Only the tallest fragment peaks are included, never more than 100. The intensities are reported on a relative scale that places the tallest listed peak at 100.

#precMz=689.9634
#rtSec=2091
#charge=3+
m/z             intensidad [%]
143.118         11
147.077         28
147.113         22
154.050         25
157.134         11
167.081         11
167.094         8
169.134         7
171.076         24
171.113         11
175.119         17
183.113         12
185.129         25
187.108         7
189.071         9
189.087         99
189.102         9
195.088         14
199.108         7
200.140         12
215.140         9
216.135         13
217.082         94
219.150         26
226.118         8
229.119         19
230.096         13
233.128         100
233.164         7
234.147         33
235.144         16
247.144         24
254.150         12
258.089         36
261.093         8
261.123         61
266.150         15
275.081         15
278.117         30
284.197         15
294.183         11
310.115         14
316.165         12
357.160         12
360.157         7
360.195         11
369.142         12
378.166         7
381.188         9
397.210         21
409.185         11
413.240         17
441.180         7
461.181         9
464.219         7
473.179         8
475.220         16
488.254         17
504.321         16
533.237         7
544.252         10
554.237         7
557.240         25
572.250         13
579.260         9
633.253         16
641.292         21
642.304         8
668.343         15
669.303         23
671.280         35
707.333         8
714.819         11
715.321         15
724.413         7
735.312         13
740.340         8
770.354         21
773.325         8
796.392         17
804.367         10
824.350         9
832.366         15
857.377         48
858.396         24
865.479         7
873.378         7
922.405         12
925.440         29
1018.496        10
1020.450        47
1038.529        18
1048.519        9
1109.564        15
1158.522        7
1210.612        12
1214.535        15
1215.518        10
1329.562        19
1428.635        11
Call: SEYPYVDGHYSVNC(+57.02)YSK
ID confidence: very high, 99%
PTMs: carbamidomethylation on C14; Calculated mass: 2066.8680 Da; Mass error: +0.2 ppm; Explained intensity: 37%; Cleavages seen: 13 of 16; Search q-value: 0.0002; From protein: Hydroxymethylglutaryl-CoA synthase (MMYC01_206397, A0A175W068); Taxon: Madurella mycetomatis; Stretches of unproven order: S1-E2, Y3-Y5
Matched peaks:
a2: 189.087
b2: 217.082
y7: 857.377
y8: 1020.450
y5: 671.280
y2: 234.147
y4: 557.240
int(PYVDGH): 669.303
y1: 147.113
y6: 770.354
y3: 397.210
y11: 1329.562
int(PYVD): 475.220
y12++ isotope: 715.321
y10: 1214.535
int(DGH): 310.115
y2-H2O: 216.135
y12++: 714.819
y12: 1428.635
int(PYV): 360.195
int(VDGH): 409.185
int(SVNC(+57.02)): 461.181
y9++: 579.260
int(DGHY): 473.179
int(YVD): 378.166
int(YSVN): 464.219
y3++: 199.108

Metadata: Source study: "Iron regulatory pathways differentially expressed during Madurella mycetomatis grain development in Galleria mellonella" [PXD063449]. Taxonomy: Madurella mycetomatis. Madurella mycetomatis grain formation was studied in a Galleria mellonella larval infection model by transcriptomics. Sample conditions: strain: MM55; material: mycelia; treatment: iron limitation; time: 7 days; medium: iron-deplete yeast nitrogen base with glucose and glutamine, pH 6.5; extract: SDS lysate, FASP tryptic digest. The protease used was trypsin. Instrument: Q Exactive; fragmentation: HCD.